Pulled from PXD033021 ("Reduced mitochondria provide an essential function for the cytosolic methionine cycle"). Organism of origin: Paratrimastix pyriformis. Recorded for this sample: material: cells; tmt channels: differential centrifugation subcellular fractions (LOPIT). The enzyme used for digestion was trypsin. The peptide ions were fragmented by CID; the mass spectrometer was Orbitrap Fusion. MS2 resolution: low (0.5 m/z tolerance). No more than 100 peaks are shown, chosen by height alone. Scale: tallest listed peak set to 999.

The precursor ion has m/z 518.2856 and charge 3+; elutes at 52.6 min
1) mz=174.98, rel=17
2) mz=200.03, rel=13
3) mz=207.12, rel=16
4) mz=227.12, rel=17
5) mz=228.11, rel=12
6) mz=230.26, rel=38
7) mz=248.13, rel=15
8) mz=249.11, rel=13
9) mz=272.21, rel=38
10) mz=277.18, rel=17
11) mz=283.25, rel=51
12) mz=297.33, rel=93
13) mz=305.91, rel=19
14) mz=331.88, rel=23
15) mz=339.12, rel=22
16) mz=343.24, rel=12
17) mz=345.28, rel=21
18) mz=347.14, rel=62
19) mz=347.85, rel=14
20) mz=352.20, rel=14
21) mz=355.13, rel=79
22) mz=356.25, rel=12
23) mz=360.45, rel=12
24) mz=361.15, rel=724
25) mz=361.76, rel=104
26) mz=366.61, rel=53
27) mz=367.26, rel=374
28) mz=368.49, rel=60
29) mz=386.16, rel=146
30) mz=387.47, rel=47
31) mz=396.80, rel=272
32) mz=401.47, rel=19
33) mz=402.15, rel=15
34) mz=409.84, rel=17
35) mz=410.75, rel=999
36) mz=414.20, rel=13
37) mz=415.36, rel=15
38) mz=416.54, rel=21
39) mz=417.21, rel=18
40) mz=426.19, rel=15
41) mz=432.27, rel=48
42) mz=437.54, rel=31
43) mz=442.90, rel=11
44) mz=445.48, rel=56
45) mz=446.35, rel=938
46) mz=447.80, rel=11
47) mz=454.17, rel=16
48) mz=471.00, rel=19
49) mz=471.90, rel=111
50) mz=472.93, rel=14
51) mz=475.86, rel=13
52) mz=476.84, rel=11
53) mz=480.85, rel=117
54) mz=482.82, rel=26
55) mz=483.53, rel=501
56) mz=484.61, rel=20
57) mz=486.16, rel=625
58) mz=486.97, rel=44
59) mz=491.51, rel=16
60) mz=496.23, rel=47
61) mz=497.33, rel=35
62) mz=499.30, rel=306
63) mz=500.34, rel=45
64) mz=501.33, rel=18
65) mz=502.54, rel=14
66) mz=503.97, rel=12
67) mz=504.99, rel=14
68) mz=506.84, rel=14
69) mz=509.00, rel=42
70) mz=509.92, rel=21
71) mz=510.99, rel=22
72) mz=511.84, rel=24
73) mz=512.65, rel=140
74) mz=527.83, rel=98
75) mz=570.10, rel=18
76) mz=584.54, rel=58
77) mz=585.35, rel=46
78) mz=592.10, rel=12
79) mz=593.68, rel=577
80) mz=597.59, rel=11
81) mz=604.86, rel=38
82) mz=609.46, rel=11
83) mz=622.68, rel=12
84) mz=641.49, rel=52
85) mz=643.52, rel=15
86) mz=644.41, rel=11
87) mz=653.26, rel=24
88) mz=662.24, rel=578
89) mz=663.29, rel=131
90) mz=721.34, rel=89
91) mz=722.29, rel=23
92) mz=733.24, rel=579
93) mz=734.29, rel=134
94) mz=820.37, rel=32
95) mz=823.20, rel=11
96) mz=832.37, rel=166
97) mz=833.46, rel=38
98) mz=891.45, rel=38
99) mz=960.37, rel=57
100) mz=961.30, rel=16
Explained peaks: 272.21 = y2 +PR, 386.16 = y3 +N, 499.30 = y4 +I, 662.24 = y5 +Y, 331.88 = y5²⁺, 733.24 = y6 +A, 832.37 = y7 +V, 960.37 = y8 +Q, 480.85 = y8²⁺, 593.68 = y10²⁺ +PE, 297.33 = b3²⁺ +[TMT6plex]-HPE, 721.34 = b4 +Q, 361.15 = b4²⁺, 820.37 = b5 +V, 410.75 = b5²⁺, 891.45 = b6 +A, 446.35 = b6²⁺, 527.83 = b7²⁺ +Y, 641.49 = b9²⁺ +IN, 339.12 = a1, 367.26 = b1 or y6²⁺, 512.65 = parent-H2O³⁺, 500.34 = y4 13C, 663.29 = y5 13C, 722.29 = b4 13C, 734.29 = y6 13C, 833.46 = y7 13C, 961.30 = y8 13C
Leading candidate: [TMT6plex]-HPEQVAYINPR, probability 0.99
Monoisotopic mass: 1551.8361 Da
Mass error: -0.7 ppm
Share of listed intensity explained: 67%
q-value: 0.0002
Source protein: Actin-binding protein F (PAPYR_115, A0ABQ8UXR4)
Taxon: Paratrimastix pyriformis
Measured neutral mass: 1551.835 Da
Stretches of unproven order: P2-E3, P10-R11